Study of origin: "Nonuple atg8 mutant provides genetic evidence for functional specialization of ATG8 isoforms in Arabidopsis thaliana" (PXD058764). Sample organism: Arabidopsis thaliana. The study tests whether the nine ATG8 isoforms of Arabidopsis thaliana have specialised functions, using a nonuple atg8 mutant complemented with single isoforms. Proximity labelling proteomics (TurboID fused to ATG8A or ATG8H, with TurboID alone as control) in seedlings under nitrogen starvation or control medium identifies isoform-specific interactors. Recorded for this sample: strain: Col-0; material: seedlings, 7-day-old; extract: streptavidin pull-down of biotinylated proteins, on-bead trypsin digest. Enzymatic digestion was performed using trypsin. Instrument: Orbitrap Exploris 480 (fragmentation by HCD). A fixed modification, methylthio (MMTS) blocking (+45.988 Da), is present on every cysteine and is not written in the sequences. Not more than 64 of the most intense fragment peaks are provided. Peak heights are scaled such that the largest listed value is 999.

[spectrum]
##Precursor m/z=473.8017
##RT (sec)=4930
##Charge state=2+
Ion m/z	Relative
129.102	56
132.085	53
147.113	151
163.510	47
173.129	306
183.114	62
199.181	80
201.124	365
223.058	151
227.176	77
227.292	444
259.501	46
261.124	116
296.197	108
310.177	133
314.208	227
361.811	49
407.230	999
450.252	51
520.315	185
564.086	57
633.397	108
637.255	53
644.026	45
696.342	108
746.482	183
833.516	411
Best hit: ISLLLPYK - 0.99
Chemical formula: C47H79N9O11 | Calculated monoisotopic mass: 945.5899 Da | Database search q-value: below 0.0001 | Observed mass: 945.589 Da
Ion assignments:
129.102  y1-H2O+
147.113  y1+
173.129  a2+
183.114  b2-H2O+
199.181  internal LL-CO
201.124  b2+
227.176  internal LL
261.124  internal PY
296.197  b3-H2O+
310.177  y2+
314.208  b3+
407.230  y3+
520.315  y4+
633.397  y5+
746.482  y6+
833.516  y7+